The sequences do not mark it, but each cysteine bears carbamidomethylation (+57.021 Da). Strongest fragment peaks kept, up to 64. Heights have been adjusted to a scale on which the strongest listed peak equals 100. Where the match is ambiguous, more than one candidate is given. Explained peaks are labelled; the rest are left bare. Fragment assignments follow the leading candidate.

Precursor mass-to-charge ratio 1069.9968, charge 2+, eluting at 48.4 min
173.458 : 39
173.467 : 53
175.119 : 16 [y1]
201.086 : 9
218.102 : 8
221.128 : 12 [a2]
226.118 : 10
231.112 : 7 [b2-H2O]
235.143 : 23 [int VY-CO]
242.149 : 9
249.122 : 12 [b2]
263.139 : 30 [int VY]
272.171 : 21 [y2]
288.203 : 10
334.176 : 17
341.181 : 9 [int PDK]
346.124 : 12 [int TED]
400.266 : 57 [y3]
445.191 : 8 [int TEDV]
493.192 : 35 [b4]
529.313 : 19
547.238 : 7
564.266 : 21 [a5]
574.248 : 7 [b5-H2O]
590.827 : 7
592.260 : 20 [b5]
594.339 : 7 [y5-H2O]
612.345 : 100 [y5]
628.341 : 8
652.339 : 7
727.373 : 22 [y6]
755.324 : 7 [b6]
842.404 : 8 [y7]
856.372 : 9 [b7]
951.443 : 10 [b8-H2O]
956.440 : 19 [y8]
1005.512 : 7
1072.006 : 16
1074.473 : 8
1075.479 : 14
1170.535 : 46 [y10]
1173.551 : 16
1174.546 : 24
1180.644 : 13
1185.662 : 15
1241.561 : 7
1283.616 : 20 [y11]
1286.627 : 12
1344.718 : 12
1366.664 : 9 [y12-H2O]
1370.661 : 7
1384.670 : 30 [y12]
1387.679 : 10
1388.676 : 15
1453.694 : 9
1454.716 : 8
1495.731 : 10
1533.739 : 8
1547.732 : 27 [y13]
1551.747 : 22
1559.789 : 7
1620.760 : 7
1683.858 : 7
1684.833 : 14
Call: FTEDVYTIVDNDDPDKPR - high, 99%
Chemical formula: C93H139N23O35
Mass error: -0.6 ppm
Bond coverage: 13 of 17
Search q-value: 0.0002
Order not shown by the fragments: F1-T2, E3-D4, V9-D10, P14-D15

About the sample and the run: The digesting enzyme was trypsin. Setup: Orbitrap Fusion, HCD.